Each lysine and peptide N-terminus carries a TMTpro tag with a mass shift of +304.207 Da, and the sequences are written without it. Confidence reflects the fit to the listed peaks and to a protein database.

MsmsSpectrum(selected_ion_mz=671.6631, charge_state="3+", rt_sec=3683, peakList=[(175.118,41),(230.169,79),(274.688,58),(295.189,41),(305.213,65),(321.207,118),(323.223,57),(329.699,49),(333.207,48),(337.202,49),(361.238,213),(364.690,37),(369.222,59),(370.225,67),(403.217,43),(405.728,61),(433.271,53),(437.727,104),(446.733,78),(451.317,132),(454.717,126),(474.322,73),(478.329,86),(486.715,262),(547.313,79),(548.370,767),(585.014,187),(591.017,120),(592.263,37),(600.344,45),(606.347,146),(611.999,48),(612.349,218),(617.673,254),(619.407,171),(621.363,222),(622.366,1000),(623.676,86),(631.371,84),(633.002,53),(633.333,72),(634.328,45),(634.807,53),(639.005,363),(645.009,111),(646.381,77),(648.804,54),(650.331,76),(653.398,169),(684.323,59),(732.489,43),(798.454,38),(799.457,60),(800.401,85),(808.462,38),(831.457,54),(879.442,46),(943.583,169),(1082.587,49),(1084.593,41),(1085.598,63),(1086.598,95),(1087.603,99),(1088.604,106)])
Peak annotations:
mz,ion
274.688,y2++
295.189,b2++
305.213,whole tag
329.699,b3-H3PO4++
403.217,b4-H3PO4++
433.271,b1+
451.317,y1+
486.715,b5-H3PO4++
548.370,y2+
592.263,b7-H3PO4++
619.407,y3+
639.005,precursor-H3PO4+++
648.804,b8-H3PO4++
650.331,precursor-CH4SO+++
684.323,b9-H3PO4++
732.489,y4+
943.583,y6+
Assignment: QRS(+79.97)M(+15.99)S(+79.97)PNLAPK (prob. 99%)
Cleavages seen: 7 of 10
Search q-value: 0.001
Order taken from the database: S3-S5, P6-N7

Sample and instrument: Experimental condition: fraction: 5. The peptides result from digestion with trypsin. Fragmentation used: HCD.